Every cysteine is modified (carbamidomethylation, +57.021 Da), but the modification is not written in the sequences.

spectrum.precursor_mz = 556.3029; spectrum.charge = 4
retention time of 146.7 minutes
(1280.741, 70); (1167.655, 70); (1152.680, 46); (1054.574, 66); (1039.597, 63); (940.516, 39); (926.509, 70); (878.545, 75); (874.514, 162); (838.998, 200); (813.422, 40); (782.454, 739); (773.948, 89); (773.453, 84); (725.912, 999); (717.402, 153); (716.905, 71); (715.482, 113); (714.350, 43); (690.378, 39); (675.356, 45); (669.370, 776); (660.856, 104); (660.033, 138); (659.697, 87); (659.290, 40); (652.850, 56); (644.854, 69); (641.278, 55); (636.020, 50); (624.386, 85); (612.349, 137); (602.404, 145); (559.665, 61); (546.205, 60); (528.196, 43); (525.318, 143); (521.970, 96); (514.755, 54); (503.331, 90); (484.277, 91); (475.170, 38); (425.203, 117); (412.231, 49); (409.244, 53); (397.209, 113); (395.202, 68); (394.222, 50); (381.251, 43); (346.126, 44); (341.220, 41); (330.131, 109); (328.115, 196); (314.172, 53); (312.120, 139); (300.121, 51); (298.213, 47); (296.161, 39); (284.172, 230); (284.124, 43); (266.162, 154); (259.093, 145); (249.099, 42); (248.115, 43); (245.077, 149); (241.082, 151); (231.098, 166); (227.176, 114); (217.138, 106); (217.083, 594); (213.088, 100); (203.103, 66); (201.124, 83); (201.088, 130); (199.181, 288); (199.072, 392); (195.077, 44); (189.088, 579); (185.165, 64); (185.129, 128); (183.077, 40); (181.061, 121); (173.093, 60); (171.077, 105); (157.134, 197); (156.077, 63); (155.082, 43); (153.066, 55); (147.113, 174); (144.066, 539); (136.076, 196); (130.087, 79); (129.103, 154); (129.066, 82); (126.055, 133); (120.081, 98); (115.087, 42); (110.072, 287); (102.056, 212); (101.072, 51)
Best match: DTEEALLINLRDSQVLQHK [firm]
Theoretical neutral mass: 2221.1703 Da
Error: +5.5 ppm
Cleavages seen: 13 of 18
From protein: Rapamycin-insensitive companion of mTOR (RICTOR, Q6R327)
Precursor neutral mass: 2221.182 Da
Order not shown by the fragments: D1-T2, L10-Q14
What each peak is:
m/z 725.91: y12++
m/z 669.37: y11++
m/z 782.45: y13++
m/z 217.08: b2+
m/z 189.09: a2+
m/z 199.07: b2-H2O+
m/z 199.18: internal LL-CO
m/z 110.07: imm(H)
m/z 284.17: y2+
m/z 102.06: imm(E)
m/z 839.00: y14++
m/z 157.13: internal AL-CO
m/z 328.12: b3-H2O+
m/z 147.11: y1+
m/z 231.10: internal TE
m/z 874.51: y15++
m/z 129.10: y1-H2O+
m/z 266.16: y2-H2O+
m/z 717.40: y12-NH3++
m/z 241.08: internal EE-H2O
m/z 259.09: internal EE
m/z 525.32: y4+
m/z 312.12: internal EEA-H2O
m/z 612.35: y10++
m/z 201.09: internal EA
m/z 185.13: internal AL
m/z 227.18: internal LL
m/z 330.13: internal EEA
m/z 660.86: y11-NH3++
m/z 213.09: internal TE-H2O
m/z 521.97: y13+++
m/z 484.28: y12+++
m/z 773.95: y13-NH3++
m/z 624.39: y5+
m/z 773.45: y13-H2O++
m/z 130.09: y1-NH3+
m/z 716.91: y12-H2O++
m/z 395.20: y3-NH3+
m/z 203.10: internal TE-CO
m/z 559.67: y14+++
m/z 173.09: internal EA-CO
m/z 546.21: b5+
m/z 641.28: b6-H2O+
m/z 314.17: internal EAL
m/z 101.07: imm(Q)
m/z 394.22: y3-H2O+
m/z 412.23: y3+
m/z 298.21: internal ALL
m/z 346.13: b3+
m/z 528.20: b5-H2O+
m/z 341.22: internal LIN
m/z 183.08: internal EA-H2O
m/z 659.29: b6+
m/z 296.16: internal EAL-H2O
m/z 475.17: b4+

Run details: This sample is of Homo sapiens origin. The protease used was trypsin. The fragmentation method was HCD.